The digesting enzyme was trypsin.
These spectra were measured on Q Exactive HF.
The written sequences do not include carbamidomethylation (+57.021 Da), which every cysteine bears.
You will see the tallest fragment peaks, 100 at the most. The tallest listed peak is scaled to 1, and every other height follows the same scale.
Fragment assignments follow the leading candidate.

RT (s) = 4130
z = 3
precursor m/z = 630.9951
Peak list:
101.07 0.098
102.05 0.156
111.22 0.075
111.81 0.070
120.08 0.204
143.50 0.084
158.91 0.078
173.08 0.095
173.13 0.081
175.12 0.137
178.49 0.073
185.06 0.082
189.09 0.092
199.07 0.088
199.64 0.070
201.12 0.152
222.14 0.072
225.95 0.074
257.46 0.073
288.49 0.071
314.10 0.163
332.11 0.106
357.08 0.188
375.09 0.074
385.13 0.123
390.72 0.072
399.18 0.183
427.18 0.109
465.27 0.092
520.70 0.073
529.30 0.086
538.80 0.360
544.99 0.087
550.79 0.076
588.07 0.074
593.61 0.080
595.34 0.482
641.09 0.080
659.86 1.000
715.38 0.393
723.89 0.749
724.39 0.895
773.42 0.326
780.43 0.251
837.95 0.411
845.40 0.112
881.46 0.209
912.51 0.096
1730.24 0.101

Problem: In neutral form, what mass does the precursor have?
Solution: 1889.963 Da, obtained as 3 × (m/z − 1.00728).

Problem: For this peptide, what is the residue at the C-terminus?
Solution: Arginine [R].

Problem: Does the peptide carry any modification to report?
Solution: No, none to report.

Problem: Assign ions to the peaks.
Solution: imm(Q) 101.07 | a1 102.05 | imm(F) 120.08 | internal IS-CO 173.13 | y1 175.12 | a2 189.09 | b2-H2O 199.07 | internal IS 201.12 | b3-H2O 314.10 | b3 332.11 | b4-H2O 427.18 | y8++ 465.27 | y5 529.30 | y9++ 538.80 | y10++ 595.34 | y11++ 659.86 | y12-NH3++ 715.38 | y12++ 723.89 | y12++ isotope 724.39 | y7 773.42 | y13++ 780.43 | y14++ 837.95 | y15++ 881.46

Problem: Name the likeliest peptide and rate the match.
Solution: ESDLQELFRPFGPISR [confident, 99%]

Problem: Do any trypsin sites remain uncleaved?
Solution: No, none.

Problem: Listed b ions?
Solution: b3.

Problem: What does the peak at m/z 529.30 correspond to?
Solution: The annotation at m/z 529.30 is y5, which stands for the last 5 residues (GPISR), charge 1+.